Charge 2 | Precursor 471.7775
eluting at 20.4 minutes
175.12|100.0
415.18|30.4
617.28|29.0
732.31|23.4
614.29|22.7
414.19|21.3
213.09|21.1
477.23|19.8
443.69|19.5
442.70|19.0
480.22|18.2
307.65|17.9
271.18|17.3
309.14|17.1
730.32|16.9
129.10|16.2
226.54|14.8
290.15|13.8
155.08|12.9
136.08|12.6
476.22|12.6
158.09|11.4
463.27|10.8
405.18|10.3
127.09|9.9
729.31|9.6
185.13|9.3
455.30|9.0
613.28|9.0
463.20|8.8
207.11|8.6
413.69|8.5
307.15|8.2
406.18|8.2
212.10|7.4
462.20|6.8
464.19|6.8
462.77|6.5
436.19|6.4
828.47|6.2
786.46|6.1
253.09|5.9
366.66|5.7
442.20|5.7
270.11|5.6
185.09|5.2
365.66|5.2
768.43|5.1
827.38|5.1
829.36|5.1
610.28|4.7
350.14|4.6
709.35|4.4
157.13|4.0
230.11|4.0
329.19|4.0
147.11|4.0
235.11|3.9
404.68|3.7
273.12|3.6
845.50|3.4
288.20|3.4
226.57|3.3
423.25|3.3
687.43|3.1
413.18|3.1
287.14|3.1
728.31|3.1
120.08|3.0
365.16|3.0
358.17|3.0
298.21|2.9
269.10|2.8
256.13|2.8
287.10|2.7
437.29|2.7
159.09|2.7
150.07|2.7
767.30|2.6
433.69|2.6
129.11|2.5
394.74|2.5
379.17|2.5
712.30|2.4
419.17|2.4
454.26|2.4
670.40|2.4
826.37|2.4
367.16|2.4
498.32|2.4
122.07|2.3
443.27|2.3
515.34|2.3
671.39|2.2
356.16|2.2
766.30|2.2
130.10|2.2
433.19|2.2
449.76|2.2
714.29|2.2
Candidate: PGTTAAIRR, 95%
Modifications: none
Chemical formula: C39H71N15O12
Bond coverage: 5 of 8
Organism: Fervidobacterium pennivorans
Measured neutral mass: 941.540 Da
Termini: one end was not made by the enzyme
Order not shown by the fragments: T4-A5, A6-R8
Explained peaks: 175.12 (y(1)); 515.34 (y(4)); 687.43 (y(6)); 394.74 (y(7)++); 845.50 (y(8)); 423.25 (y(8)++); 155.08 (b(2)); 256.13 (b(3)); 768.43 (b(8)); 158.09 (y(1)-NH3); 498.32 (y(4)-NH3); 670.40 (y(6)-NH3); 828.47 (y(8)-NH3); 127.09 (a(2)); 462.77 (precursor-H2O++); 463.27 (precursor-NH3++); 129.11 (immonium R)

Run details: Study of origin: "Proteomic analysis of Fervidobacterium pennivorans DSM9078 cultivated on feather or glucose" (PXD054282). Sample source (organism): Fervidobacterium pennivorans DSM 9078. Sample conditions: strain: DSM 9078; genome: CP003260. Cleaved with trypsin. The instrument used was Orbitrap Exploris 480.